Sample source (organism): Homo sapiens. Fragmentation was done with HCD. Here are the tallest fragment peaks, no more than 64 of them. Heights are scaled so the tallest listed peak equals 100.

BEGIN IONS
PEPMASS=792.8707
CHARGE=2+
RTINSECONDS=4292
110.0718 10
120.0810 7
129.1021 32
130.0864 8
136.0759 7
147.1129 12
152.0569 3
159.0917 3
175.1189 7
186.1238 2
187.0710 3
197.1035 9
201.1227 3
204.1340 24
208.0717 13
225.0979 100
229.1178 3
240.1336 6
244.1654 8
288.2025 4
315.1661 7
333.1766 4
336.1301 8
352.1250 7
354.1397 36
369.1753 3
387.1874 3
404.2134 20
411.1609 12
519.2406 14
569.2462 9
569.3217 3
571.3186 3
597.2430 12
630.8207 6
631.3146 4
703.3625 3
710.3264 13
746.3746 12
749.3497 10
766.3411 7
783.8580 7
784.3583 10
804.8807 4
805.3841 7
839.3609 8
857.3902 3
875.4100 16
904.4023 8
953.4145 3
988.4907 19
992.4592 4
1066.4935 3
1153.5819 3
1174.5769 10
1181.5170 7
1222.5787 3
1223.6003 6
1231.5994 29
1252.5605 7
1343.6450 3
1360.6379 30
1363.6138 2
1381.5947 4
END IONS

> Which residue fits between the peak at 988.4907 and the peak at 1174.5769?
Observed difference: 186.0862. Matching residue: tryptophan (W). Residue mass: 186.0793.

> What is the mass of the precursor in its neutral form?
1583.727 Da = 2 × (m/z − 1.00728).

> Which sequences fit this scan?
SHEGWLENIDAEGK, 0.99

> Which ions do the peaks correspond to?
y1 (147.11); y2 (204.13); y3 (333.18); y4 (404.21); y5 (519.24); y7 (746.37); y8 (875.41); y9 (988.49); y10 (1174.58); y11 (1231.60); y12 (1360.64); y13(2+) (749.35); b2 (225.10); b3 (354.14); b4 (411.16); b5 (597.24); b6 (710.33); b7 (839.36); b8 (953.41); b9 (1066.49); b10 (1181.52); b11 (1252.56); b12 (1381.59); y1-H2O (129.10); y1-NH3 (130.09); y2-H2O (186.12); y3-H2O (315.17); y4-NH3 (387.19); y8-H2O (857.39); b3-H2O (336.13); a2 (197.10); a5 (569.25); prec-H2O(2+) (783.86); prec-NH3(2+) (784.36); internal-EG (187.07); internal-ID-CO (201.12); internal-ID (229.12); imm(H) (110.07); imm(W) (159.09)

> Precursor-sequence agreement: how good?
Error +3.3 ppm vs. calculated m/z 792.8681.